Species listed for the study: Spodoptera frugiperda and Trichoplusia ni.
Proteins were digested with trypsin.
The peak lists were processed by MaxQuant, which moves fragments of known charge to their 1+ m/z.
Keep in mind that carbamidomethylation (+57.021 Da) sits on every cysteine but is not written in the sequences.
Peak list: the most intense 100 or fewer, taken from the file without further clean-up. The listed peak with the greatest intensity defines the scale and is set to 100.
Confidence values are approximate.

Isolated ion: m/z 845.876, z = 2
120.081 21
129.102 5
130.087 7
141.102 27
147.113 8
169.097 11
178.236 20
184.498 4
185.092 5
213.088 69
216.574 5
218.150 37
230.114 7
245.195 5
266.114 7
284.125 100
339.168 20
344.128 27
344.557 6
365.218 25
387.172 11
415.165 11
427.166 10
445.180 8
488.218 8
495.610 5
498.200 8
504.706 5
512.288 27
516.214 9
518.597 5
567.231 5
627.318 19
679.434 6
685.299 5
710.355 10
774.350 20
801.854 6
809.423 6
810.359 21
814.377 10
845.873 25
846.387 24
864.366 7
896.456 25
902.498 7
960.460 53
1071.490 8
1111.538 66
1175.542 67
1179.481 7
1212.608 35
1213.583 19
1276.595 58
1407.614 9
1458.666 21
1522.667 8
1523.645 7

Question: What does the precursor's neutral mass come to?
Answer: It comes to 1689.737 Da, via (m/z − 1.00728) × 2.

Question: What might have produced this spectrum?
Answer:
1. APDMTSQSVM(+15.99)DFFAK [confident]

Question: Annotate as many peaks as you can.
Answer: 147.11 (y1), 218.15 (y2), 365.22 (y3), 512.29 (y4), 627.32 (y5), 774.35 (y6), 960.46 (y8), 1175.54 (y10), 1276.60 (y11), 1407.61 (y12), 1522.67 (y13), 810.36 (y14++), 169.10 (b2), 284.13 (b3), 415.17 (b4), 516.21 (b5), 1179.48 (b11), 129.10 (y1-H2O), 130.09 (y1-NH3), 710.36 (y6-CH4SO), 809.42 (y7-CH4SO), 896.46 (y8-CH4SO), 1071.49 (y9-NH3), 1111.54 (y10-CH4SO), 1458.67 (y13-CH4SO), 801.85 (y14-NH3++), 266.11 (b3-H2O), 498.20 (b5-H2O), 141.10 (a2), 387.17 (a4), 488.22 (a5), 845.87 (prec++), 185.09 (int. PD-CO), 213.09 (int. PD), 344.13 (int. PDM), 120.08 (imm(F))

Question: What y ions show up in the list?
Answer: y1, y2, y3, y4, y5, y6, y8, y10, y11, y12, y13 and y14.